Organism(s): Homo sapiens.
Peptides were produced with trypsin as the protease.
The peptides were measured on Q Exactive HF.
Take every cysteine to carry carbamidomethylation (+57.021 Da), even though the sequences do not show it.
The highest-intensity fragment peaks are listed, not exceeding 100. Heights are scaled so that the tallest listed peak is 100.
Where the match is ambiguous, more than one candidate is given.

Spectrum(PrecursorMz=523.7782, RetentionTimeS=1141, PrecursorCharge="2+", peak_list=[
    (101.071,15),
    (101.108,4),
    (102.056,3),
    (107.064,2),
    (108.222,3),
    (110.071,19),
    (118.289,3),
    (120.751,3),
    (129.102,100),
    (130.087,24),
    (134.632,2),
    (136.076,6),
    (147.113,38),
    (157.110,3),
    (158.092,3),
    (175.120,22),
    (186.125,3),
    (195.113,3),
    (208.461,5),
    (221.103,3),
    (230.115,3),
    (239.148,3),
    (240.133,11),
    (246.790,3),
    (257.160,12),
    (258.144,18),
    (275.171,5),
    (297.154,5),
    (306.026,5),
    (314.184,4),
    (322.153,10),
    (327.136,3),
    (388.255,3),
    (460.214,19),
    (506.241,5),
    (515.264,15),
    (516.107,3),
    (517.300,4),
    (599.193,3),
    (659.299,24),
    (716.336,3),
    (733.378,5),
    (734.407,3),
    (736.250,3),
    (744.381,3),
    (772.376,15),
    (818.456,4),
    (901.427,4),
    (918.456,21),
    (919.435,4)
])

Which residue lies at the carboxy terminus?
It is lysine (K).

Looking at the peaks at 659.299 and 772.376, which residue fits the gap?
That is a gap of 113.077, so it matches leucine or isoleucine (L/I) (residue mass 113.084).

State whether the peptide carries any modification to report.
No reportable modification.

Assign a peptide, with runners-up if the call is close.
KGQSEEIQK
Probability correct: 0.99
Runners-up: none found

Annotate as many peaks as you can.
imm Q (101.07), a1 (101.11), imm E (102.06), y1-H2O (129.10), y1-NH3 (130.09), y1 (147.11), b2 (186.13), y2-H2O (257.16), y2-NH3 (258.14), y2 (275.17), b3-NH3 (297.15), b3 (314.18), y3 (388.26), prec-NH3++ (515.26), y4 (517.30), b6 (659.30), y6-NH3 (716.34), y6 (733.38), b7 (772.38), y8-NH3 (901.43), y8 (918.46)

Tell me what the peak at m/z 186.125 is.
m/z 186.125, ion b2, the first 2 residues (KG), charge 1+.

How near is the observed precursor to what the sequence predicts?
The error is +1.4 ppm, given a calculated m/z of 523.7775.

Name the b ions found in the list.
b2, b3, b6 and b7.

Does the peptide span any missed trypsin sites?
Missed after K1; count 1.